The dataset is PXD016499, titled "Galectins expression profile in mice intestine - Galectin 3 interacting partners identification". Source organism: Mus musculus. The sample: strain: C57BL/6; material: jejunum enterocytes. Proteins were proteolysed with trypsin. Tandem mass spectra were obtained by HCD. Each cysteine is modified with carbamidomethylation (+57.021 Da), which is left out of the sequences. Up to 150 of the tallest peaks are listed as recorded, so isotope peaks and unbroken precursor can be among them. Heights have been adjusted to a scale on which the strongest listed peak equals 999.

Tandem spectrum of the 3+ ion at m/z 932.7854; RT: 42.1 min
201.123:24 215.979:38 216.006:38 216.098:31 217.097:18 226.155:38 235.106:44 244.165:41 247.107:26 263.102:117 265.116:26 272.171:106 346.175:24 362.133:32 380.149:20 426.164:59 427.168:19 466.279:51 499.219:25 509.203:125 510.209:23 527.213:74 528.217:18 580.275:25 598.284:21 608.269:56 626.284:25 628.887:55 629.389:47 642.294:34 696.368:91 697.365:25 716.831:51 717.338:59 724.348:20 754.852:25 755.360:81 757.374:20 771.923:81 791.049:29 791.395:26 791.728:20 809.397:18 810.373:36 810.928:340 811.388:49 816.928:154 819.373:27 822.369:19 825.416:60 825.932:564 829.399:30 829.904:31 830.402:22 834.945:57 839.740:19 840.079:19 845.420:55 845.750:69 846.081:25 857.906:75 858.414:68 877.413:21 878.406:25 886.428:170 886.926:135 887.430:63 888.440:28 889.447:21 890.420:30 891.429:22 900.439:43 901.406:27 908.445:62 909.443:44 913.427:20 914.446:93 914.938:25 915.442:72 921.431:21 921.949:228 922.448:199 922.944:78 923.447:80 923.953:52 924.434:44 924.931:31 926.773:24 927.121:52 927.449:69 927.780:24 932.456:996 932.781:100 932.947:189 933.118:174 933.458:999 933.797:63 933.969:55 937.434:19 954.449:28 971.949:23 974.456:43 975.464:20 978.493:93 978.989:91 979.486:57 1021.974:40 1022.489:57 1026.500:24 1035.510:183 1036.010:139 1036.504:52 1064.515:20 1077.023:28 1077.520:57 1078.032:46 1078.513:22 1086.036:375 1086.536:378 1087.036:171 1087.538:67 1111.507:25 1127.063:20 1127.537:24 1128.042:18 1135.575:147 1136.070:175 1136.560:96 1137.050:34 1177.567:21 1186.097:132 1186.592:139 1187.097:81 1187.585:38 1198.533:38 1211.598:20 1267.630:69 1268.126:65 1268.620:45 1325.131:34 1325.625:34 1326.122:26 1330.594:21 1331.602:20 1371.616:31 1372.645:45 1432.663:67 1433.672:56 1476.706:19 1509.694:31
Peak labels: 201.123 (internal TV), 216.098 (internal TN), 226.155 (internal PK), 235.106 (a2), 247.107 (internal YT-H2O), 263.102 (b2), 265.116 (internal YT), 426.164 (b3), 427.168 (b3 iso1), 466.279 (y3), 499.219 (a4), 509.203 (b4-H2O), 510.209 (b4-H2O iso1), 527.213 (b4), 528.217 (b4 iso1), 598.284 (a5), 608.269 (b5-H2O), 626.284 (b5), 696.368 (y5), 697.365 (y5 iso1), 716.831 (y11²⁺), 717.338 (y11²⁺ iso1), 791.395 (b15-NH3²⁺), 811.388 (y6), 829.399 (y13²⁺), 829.904 (y13²⁺ iso1), 830.402 (y13²⁺ iso2), 845.420 (y22³⁺), 845.750 (y22³⁺ iso1), 846.081 (y22³⁺ iso2), 857.906 (y14²⁺), 858.414 (y14²⁺ iso1), 877.413 (y15-H2O²⁺), 886.428 (y15²⁺), 886.926 (y15²⁺ iso1), 887.430 (y15²⁺ iso2), 921.949 (y16²⁺), 922.448 (y16²⁺ iso1), 922.944 (y16²⁺ iso2), 923.447 (y16²⁺ iso3), 926.773 (prec-H2O³⁺), 927.121 (prec-NH3³⁺), 927.449 (prec-NH3³⁺ iso1), 927.780 (prec-NH3³⁺ iso2), 932.781 (prec³⁺), 933.118 (prec³⁺ iso1), 937.434 (b8-NH3), 954.449 (b8), 974.456 (y7), 975.464 (y7 iso1), 978.493 (y17²⁺), 978.989 (y17²⁺ iso1), 979.486 (y17²⁺ iso2), 1026.500 (y18-H2O²⁺), 1035.510 (y18²⁺), 1036.010 (y18²⁺ iso1), 1036.504 (y18²⁺ iso2), 1064.515 (b10-H2O), 1077.023 (y19-H2O²⁺), 1077.520 (y19-NH3²⁺), 1086.036 (y19²⁺), 1086.536 (y19²⁺ iso1), 1087.036 (y19²⁺ iso2), 1087.538 (y19²⁺ iso3), 1111.507 (y8), 1135.575 (y20²⁺), 1136.070 (y20²⁺ iso1), 1177.567 (y21-NH3²⁺), 1186.097 (y21²⁺), 1186.592 (y21²⁺ iso1), 1187.097 (y21²⁺ iso2), 1198.533 (y9), 1267.630 (y22²⁺), 1268.126 (y22²⁺ iso1), 1268.620 (y22²⁺ iso2), 1325.131 (y23²⁺), 1325.625 (y23²⁺ iso1), 1326.122 (y23²⁺ iso2), 1432.663 (y11), 1433.672 (y11 iso1)
Top candidate: FDYTVTNLAGGPKPHSHYDTEYRK (99%)
PTMs: none
Formula: C126H182N34O39
Calculated mass: 2795.3303 Da
Intensity explained: 51%
Bond coverage: 18 of 23
Measured neutral mass: 2795.334 Da
Residues whose order the peaks leave open: P12-K13, P14-H15, T20-E21, Y22-K24